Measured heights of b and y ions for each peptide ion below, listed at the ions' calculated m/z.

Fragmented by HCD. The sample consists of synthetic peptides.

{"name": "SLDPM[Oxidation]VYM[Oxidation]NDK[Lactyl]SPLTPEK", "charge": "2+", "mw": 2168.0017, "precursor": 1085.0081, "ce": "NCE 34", "m_z": [147.113,201.123,316.150,373.208,413.203,1086.568], "int": [5,11,3,5,3,100], "assignment": ["y1","b2","b3","y3","b4","y9"]}

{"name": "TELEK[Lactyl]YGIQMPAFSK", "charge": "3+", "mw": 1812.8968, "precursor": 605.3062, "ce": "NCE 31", "m_z": [147.113,231.098,234.145,275.155,340.675,344.182,381.213,404.705,418.705,447.216,452.250,473.224,503.758,549.303,673.340,680.344,808.402,836.404,893.425,921.486,978.508,1006.509,1134.568], "int": [46,38,22,22,5,11,19,4,3,10,12,19,2,100,11,42,21,3,20,4,7,6,2], "assignment": ["y1","b2","y2","y5 2+","y6 2+","b3","y3","y7 2+","b6 2+","b7 2+","y4","b4","b8 2+","y5","b5","y6","y7","b6","b7","y8","y9","b8","b9"]}

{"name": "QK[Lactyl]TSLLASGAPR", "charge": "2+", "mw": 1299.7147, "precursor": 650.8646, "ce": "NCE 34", "m_z": [175.119,272.172,329.182,343.209,400.230,430.230,487.262,517.262,558.299,630.346,671.383,784.468,871.500,901.499,972.547,1172.663], "int": [4,9,15,3,10,5,26,1,60,1,55,22,46,1,100,6], "assignment": ["y1","y2","b2","y3","y4","b3","y5","b4","y6","b5","y7","y8","y9","b8","y10","y11"]}

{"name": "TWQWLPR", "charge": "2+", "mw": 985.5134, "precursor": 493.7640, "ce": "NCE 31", "m_z": [175.119,272.172,288.134,350.200,385.256,416.193,571.335,602.272,699.394,715.356,812.409,885.473], "int": [46,41,40,1,18,13,55,2,100,1,1,6], "assignment": ["y1","y2","b2","y5 2+","y3","b3","y4","b4","y5","b5","b6","y6"]}

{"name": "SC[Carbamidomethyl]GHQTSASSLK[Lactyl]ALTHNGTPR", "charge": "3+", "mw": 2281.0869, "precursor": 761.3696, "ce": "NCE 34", "m_z": [175.119,272.172,341.175,391.699,430.241,448.241,544.284,583.817,681.343,782.390,856.950,895.474,920.979,966.512,1018.019,1166.628,1366.744], "int": [53,19,20,19,22,11,41,18,53,80,19,57,11,100,8,39,9], "assignment": ["y1","y2","y6 2+","y7 2+","y4","y8 2+","y5","y10 2+","y6","y7","y16 2+","y8","y17 2+","y9","y19 2+","y10","y12"]}

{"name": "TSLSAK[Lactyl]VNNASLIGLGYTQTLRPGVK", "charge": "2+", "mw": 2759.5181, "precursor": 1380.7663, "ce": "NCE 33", "m_z": [400.255,460.240,759.425,770.488,999.595,1001.558,1058.548,1162.658,1219.679,1389.785,1502.869,1702.985], "int": [27,14,11,18,18,13,15,24,38,100,43,44], "assignment": ["y4","b5","b7","y7","y9","y19 2+","b10","y10","y11","y13","y14","y16"]}

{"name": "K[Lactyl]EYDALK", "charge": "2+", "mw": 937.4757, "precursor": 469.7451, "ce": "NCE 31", "m_z": [147.113,260.197,304.632,330.166,331.234,369.687,446.261,493.229,608.256,609.324,679.293,738.367,792.377], "int": [100,25,1,46,30,1,21,8,18,83,11,57,2], "assignment": ["y1","y2","b4 2+","b2","y3","y6 2+","y4","b3","b4","y5","b5","y6","b6"]}

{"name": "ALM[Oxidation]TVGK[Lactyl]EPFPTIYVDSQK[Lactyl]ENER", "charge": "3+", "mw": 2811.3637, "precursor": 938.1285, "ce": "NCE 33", "m_z": [175.119,185.128,547.247,747.363,918.460,962.454,1077.481,1162.581,1176.549,1190.587,1339.612,1650.797], "int": [100,26,19,23,17,52,55,20,39,25,54,22], "assignment": ["y1","b2","y4","y5","b8","y7","y8","b10","y9","y19 2+","y10","y13"]}